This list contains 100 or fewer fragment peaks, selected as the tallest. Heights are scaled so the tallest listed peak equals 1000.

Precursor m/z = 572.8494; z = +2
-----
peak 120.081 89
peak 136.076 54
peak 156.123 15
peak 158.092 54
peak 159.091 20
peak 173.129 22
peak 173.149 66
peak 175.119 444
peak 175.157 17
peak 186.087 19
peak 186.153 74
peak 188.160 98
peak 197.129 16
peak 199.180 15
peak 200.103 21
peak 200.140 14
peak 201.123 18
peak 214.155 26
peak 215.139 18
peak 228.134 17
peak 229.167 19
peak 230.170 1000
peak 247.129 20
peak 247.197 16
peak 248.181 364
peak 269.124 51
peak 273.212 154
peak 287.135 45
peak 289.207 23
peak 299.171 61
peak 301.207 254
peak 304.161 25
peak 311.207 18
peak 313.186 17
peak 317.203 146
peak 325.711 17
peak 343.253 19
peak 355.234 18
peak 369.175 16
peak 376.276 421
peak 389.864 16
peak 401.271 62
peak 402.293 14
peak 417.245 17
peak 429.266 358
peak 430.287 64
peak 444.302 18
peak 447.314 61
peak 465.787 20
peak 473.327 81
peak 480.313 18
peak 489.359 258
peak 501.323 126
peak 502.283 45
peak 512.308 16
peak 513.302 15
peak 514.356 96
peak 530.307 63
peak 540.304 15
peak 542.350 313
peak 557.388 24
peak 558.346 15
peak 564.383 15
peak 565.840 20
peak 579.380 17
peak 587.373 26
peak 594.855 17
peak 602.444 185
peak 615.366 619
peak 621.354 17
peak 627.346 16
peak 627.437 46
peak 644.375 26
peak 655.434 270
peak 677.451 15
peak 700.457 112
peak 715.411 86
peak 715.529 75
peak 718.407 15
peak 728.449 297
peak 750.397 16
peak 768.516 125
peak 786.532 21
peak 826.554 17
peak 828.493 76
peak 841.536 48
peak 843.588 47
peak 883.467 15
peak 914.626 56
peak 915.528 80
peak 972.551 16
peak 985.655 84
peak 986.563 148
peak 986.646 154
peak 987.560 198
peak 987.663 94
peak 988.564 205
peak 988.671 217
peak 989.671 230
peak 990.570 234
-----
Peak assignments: y1-NH3 158.092 | y1 175.119 | intact tag 230.170 | y2-NH3 287.135 | a1 289.207 | internal IAN 299.171 | y2 304.161 | b1 317.203 | a2 402.293 | y3 417.245 | b2 430.287 | a3 473.327 | b3 501.323 | y4-NH3 513.302 | a4 587.373 | b4 615.366 | y5-NH3 627.346 | y5 644.375 | a5 700.457 | y6 715.411 | b5 728.449 | y7 828.493 | b6 841.536
Ranked matches:
#1 (+229.16)-SIANLIER: secure, 99%
Mods: a TMT 6/10/11-plex tag on the N-terminus; Bond coverage: 7 of 7; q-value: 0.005; Source protein: DNA-directed RNA polymerase III subunit RPC3 (POLR3C, Q9BUI4); Taxon: Homo sapiens; Residues whose order the peaks leave open: none

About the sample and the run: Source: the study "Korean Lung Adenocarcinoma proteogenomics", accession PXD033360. Source organism: Homo sapiens. Conditions of this sample: material: lung tissue; clinical group: never-smoker lung adenocarcinoma without EGFR or ALK alteration; extract: tryptic peptides, high-pH reversed-phase fraction, global proteome; fraction: 5. Protease used: trypsin. Note that the data were acquired on Q Exactive with HCD fragmentation.